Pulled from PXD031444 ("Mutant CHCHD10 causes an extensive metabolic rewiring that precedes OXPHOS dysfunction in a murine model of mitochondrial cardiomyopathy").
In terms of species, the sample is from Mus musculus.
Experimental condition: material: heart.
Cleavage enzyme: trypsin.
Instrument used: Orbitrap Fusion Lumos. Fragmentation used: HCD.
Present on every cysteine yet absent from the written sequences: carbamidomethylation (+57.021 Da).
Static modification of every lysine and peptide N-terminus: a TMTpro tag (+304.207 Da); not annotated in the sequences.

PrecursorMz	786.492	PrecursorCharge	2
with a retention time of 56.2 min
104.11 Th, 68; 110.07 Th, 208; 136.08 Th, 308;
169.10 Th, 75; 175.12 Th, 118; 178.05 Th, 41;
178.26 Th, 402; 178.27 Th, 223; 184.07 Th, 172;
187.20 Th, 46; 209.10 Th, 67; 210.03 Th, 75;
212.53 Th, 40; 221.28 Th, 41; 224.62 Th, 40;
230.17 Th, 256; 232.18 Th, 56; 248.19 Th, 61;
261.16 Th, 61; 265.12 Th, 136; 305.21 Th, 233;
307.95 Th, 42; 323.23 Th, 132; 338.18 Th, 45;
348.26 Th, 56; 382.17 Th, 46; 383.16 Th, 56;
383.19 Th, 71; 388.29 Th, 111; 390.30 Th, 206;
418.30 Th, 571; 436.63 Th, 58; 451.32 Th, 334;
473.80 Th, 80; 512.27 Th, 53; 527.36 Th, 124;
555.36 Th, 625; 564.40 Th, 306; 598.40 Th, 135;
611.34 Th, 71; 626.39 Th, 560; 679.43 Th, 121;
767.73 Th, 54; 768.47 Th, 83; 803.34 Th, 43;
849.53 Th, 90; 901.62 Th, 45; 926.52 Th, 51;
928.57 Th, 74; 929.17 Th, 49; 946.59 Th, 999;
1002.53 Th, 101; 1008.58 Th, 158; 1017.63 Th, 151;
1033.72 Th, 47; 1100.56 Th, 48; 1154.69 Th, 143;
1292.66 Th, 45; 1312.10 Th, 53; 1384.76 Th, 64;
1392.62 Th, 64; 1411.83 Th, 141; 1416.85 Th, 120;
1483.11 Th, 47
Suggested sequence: LHAPGLDLK (very strong)
PTMs: only the fixed ones; Elemental formula: C60[13C]14H124N14[15N]4O18; Monoisotopic mass: 1570.9692 Da; Explained intensity: 57%; Bonds covered: 7 of 8; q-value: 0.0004; Protein: AHNAK nucleoprotein (Ahnak, E9Q616); Residues: 5104-5112; Protein's organism: Mus musculus; Residues the ladder does not order: G5-L6
Peaks accounted for: 110.07 imm. H, 169.10 int(AP), 209.10 int(HA), 305.21 intact tag, 383.19 int(PGLD), 390.30 a1, 418.30 b1, 451.32 y1, 473.80 y6^2+, 527.36 a2, 555.36 b2, 564.40 y2, 598.40 a3, 626.39 b3, 679.43 y3, 849.53 y5, 946.59 y6, 1008.58 b7, 1017.63 y7, 1154.69 y8